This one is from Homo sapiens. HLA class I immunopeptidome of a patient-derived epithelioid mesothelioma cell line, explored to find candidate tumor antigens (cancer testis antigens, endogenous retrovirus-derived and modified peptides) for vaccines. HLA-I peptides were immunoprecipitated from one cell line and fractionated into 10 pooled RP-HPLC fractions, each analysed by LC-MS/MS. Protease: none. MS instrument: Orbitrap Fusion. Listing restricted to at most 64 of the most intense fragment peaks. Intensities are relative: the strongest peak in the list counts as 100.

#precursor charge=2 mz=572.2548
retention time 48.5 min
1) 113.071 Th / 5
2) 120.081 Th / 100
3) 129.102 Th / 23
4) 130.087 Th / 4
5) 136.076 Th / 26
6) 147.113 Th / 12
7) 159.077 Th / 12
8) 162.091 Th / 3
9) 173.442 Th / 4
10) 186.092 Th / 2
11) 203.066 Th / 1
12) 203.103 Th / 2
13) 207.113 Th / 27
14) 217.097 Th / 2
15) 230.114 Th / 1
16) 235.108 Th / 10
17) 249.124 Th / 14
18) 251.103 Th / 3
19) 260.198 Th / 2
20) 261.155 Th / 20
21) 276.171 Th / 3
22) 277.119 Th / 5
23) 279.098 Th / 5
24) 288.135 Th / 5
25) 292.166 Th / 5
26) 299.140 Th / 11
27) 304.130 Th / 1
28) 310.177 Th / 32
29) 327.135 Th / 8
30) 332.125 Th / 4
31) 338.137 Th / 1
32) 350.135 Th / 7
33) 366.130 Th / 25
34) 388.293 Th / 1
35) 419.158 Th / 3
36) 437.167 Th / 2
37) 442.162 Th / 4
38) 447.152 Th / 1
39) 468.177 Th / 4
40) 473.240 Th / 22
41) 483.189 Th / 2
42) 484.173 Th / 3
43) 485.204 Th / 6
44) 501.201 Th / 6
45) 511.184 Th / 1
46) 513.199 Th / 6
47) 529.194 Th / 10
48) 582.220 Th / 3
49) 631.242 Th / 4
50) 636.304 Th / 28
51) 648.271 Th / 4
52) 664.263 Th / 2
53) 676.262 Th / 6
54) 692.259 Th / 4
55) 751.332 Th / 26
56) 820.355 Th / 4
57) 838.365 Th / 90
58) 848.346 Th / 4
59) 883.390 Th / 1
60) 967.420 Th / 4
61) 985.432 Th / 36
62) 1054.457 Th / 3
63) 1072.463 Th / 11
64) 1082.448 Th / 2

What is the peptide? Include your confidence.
{"ASFSDYYYK": "99%"}

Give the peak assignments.
m/z 120.081: immonium F
m/z 129.102: y_1-H2O
m/z 130.087: y_1-NH3
m/z 136.076: immonium Y
m/z 147.113: y_1
m/z 159.077: b_2
m/z 203.066: SD internal
m/z 207.113: SF-CO internal
m/z 217.097: SF-H2O internal
m/z 235.108: SF internal
m/z 251.103: DY-CO internal
m/z 279.098: DY internal
m/z 288.135: b_3-H2O
m/z 292.166: y_2-H2O
m/z 299.140: YY-CO internal
m/z 310.177: y_2
m/z 327.135: YY internal
m/z 332.125: FSD-H2O internal
m/z 350.135: FSD internal
m/z 366.130: SDY internal
m/z 437.167: SFSD internal
m/z 442.162: DYY internal
m/z 473.240: y_3
m/z 513.199: FSDY internal
m/z 529.194: SDYY internal
m/z 636.304: y_4
m/z 751.332: y_5
m/z 820.355: y_6-H2O
m/z 838.365: y_6
m/z 967.420: y_7-H2O
m/z 985.432: y_7
m/z 1054.457: y_8-H2O
m/z 1072.463: y_8